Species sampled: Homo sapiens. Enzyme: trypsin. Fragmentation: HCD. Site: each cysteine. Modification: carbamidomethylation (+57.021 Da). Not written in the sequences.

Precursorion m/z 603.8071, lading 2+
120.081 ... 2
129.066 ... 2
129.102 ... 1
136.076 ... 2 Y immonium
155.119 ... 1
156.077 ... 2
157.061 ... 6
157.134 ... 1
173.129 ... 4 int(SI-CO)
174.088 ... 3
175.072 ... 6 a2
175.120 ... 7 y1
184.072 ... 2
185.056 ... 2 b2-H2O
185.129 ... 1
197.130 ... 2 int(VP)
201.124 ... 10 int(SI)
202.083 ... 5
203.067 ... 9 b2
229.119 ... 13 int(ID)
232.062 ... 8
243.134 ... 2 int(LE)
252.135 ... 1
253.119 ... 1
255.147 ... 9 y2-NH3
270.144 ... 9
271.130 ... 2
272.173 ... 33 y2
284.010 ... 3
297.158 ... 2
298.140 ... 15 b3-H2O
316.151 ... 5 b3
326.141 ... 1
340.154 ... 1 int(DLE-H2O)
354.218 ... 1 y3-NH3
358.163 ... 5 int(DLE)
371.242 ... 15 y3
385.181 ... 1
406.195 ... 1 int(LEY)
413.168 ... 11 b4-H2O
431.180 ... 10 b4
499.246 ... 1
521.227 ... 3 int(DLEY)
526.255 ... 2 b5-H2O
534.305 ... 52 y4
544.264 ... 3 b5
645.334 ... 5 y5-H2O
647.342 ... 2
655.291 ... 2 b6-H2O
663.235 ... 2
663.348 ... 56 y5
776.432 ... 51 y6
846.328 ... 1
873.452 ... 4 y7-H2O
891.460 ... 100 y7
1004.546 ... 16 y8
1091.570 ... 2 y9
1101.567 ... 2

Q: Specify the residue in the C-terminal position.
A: That is arginine (R).

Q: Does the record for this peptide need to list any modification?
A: Yes, this peptide has deamidation on N1.

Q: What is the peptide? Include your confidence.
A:
#1 N[Deamidated]SIDLEYVPR, probability 0.99

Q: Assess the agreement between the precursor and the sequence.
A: The calculated m/z equals 603.8037; accordingly, the error equals +5.7 ppm.